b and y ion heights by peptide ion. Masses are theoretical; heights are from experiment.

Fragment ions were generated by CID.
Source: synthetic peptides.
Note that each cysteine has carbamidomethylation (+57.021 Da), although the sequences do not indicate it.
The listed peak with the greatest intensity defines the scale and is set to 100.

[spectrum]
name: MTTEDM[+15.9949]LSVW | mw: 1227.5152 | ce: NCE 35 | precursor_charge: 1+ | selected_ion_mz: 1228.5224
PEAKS
578.213 2.5 "b5"
725.248 11.1 "b6"
766.344 1.0 "y6"
838.332 28.1 "b7"
895.387 3.5 "y7"
925.364 23.9 "b8"
996.434 13.4 "y8"
1024.433 100.0 "b9"
1097.482 1.3 "y9"

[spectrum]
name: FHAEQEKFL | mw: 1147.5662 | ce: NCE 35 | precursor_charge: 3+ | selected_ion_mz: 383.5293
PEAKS
132.102 15.9 "y1"
143.071 0.2 "b2++"
178.589 0.2 "b3++"
204.136 0.3 "y3++"
243.111 9.3 "b4++"
268.658 3.0 "y4++"
279.170 5.5 "y2"
285.135 9.4 "b2"
307.140 45.3 "b5++"
332.687 23.6 "y5++"
356.172 9.4 "b3"
397.208 1.6 "y6++"
407.265 24.4 "y3"
432.727 1.9 "y7++"
435.709 5.9 "b7++"
485.214 18.6 "b4"
501.256 20.3 "y8++"
509.243 100.0 "b8++"
536.308 52.2 "y4"
613.273 3.6 "b5"
664.366 1.7 "y5"
742.315 1.6 "b6"
870.410 4.2 "b7"

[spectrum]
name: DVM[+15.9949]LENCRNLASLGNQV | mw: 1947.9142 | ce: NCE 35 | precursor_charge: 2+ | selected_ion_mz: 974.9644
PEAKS
360.188 3.7 "y3"
362.138 4.0 "b3"
417.209 20.6 "y4"
475.222 1.4 "b4"
530.293 16.2 "y5"
536.299 1.2 "y10++"
574.745 0.3 "b9++"
604.265 4.9 "b5"
616.314 0.6 "y11++"
617.325 49.0 "y6"
631.287 1.1 "b10++"
666.805 1.9 "b11++"
673.336 0.9 "y12++"
688.362 18.8 "y7"
710.321 4.2 "b12++"
718.308 2.5 "b6"
766.863 3.6 "b13++"
794.399 1.4 "y14++"
795.374 3.5 "b14++"
801.446 7.0 "y8"
852.396 4.9 "b15++"
867.917 9.6 "y15++"
878.338 4.1 "b7"
915.489 6.3 "y9"
916.425 100.0 "b16++"
917.451 27.9 "y16++"
1034.439 8.6 "b8"
1071.591 4.5 "y10"
1148.482 8.7 "b9"
1231.621 4.8 "y11"
1261.566 36.0 "b10"
1332.604 99.6 "b11"
1345.664 9.8 "y12"
1419.635 29.3 "b12"
1474.707 2.7 "y13"
1532.720 78.0 "b13"
1587.791 1.3 "y14"
1589.741 7.3 "b14"
1703.784 6.3 "b15"

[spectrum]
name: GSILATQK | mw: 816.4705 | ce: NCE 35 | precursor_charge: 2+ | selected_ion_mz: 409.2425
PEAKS
145.061 4.3 "b2"
147.113 5.2 "y1"
224.132 0.1 "y4++"
258.145 22.9 "b3"
275.171 3.3 "y2"
280.674 0.8 "y5++"
337.216 55.0 "y6++"
371.229 37.7 "b4"
376.219 32.4 "y3"
380.732 14.7 "y7++"
442.266 19.0 "b5"
447.256 79.5 "y4"
543.314 6.4 "b6"
560.340 100.0 "y5"
671.372 6.7 "b7"
673.424 19.8 "y6"
760.456 0.2 "y7"

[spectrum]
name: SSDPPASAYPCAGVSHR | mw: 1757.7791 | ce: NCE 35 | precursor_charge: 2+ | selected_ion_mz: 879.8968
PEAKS
290.098 0.1 "b3"
387.151 0.4 "b4"
399.210 1.4 "y3"
442.214 0.2 "y8++"
484.204 0.2 "b5"
498.278 0.1 "y4"
523.745 0.1 "y9++"
555.241 2.0 "b6"
555.300 2.0 "y5"
559.264 0.7 "y10++"
626.337 0.7 "y6"
638.299 0.4 "y12++"
642.273 1.2 "b7"
686.825 0.9 "y13++"
713.310 2.9 "b8"
735.351 100.0 "y14++"
786.368 2.6 "y7"
836.381 1.3 "y16++"
883.420 1.5 "y8"
973.426 0.2 "b10"
1046.484 3.8 "y9"
1117.521 2.1 "y10"
1133.457 0.4 "b11"
1204.494 2.3 "b12"
1204.553 2.3 "y11"
1275.590 0.2 "y12"
1360.584 0.8 "b14"
1372.643 1.2 "y13"
1447.616 0.4 "b15"
1469.695 0.2 "y14"
1584.675 0.5 "b16"
1584.722 0.5 "y15"

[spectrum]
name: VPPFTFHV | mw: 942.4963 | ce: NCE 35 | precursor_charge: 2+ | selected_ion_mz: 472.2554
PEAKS
197.128 18.7 "b2"
255.145 0.9 "y2"
294.181 0.6 "b3"
374.195 18.2 "y6++"
402.214 1.2 "y3"
413.716 10.0 "b7++"
422.721 100.0 "y7++"
441.250 1.9 "b4"
503.261 1.3 "y4"
542.297 0.6 "b5"
650.330 1.9 "y5"
689.366 0.7 "b6"
747.382 82.8 "y6"
826.425 1.1 "b7"
844.435 2.2 "y7"

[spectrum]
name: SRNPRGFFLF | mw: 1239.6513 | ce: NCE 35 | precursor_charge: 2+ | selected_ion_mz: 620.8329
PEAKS
166.086 0.2 "y1"
244.140 12.8 "b2"
279.170 15.9 "y2"
306.172 6.8 "b5++"
334.683 1.5 "b6++"
358.183 13.9 "b3"
408.217 2.9 "b7++"
426.239 2.8 "y3"
442.245 1.7 "y7++"
455.236 34.4 "b4"
481.751 35.5 "b8++"
499.266 2.4 "y8++"
538.293 100.0 "b9++"
573.307 1.6 "y4"
577.317 6.1 "y9++"
611.337 73.5 "b5"
630.329 0.3 "y5"
668.359 0.9 "b6"
786.430 1.8 "y6"
815.427 1.1 "b7"
883.482 28.8 "y7"
962.495 5.1 "b8"
997.525 25.6 "y8"
1075.580 7.0 "b9"

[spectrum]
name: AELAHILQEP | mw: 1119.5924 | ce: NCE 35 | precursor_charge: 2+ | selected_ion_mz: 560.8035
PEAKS
201.087 1.1 "b2"
245.113 10.1 "y2"
314.171 1.8 "b3"
318.179 1.3 "b6++"
373.172 10.3 "y3"
374.721 2.9 "b7++"
385.208 2.5 "b4"
404.222 0.5 "y7++"
438.751 3.4 "b8++"
486.256 8.8 "y4"
503.272 92.2 "b9++"
522.267 13.7 "b5"
525.285 12.4 "y9++"
599.340 0.6 "y5"
635.351 9.6 "b6"
736.399 2.1 "y6"
748.435 21.8 "b7"
807.436 1.4 "y7"
876.494 48.9 "b8"
920.520 4.6 "y8"
1005.536 100.0 "b9"

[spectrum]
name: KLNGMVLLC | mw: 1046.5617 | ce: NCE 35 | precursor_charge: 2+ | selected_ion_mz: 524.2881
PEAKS
179.048 38.5 "y1"
207.129 0.1 "b4++"
242.186 1.3 "b2"
272.649 0.1 "b5++"
292.133 34.0 "y2"
322.183 0.1 "b6++"
356.229 2.5 "b3"
378.725 1.0 "b7++"
405.217 21.0 "y3"
413.251 0.8 "b4"
435.267 5.5 "b8++"
504.285 23.4 "y4"
544.291 21.5 "b5"
635.326 1.7 "y5"
643.360 25.9 "b6"
692.347 4.7 "y6"
756.444 47.7 "b7"
806.390 3.5 "y7"
869.528 100.0 "b8"
919.474 0.4 "y8"

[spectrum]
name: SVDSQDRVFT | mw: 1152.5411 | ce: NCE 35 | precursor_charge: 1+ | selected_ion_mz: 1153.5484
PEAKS
366.202 0.4 "y3"
389.167 0.1 "b4"
517.225 0.6 "b5"
522.303 22.4 "y4"
632.252 0.6 "b6"
637.330 1.3 "y5"
765.389 1.1 "y6"
788.353 10.6 "b7"
852.421 100.0 "y7"
887.422 3.5 "b8"
967.448 3.6 "y8"
1034.490 13.9 "b9"
1066.516 0.5 "y9"

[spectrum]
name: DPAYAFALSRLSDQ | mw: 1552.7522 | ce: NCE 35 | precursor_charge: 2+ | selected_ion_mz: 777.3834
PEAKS
262.103 15.6 "y2"
284.124 1.8 "b3"
349.135 17.2 "y3"
409.722 0.7 "y7++"
445.241 2.7 "y8++"
447.187 20.7 "b4"
462.219 33.7 "y4"
518.225 27.9 "b5"
546.777 3.3 "b10++"
554.293 0.1 "y10++"
603.319 4.3 "b11++"
618.321 52.1 "y5"
646.835 15.1 "b12++"
665.293 25.9 "b6"
671.344 5.5 "y12++"
704.349 29.2 "b13++"
705.353 100.0 "y6"
719.870 12.8 "y13++"
736.330 33.3 "b7"
818.437 43.3 "y7"
849.414 60.1 "b8"
889.474 36.7 "y8"
936.446 30.3 "b9"
1036.542 63.0 "y9"
1092.547 54.5 "b10"
1107.579 47.4 "y10"
1205.631 54.7 "b11"
1270.643 0.9 "y11"
1292.663 46.5 "b12"
1341.680 2.9 "y12"
1407.690 26.2 "b13"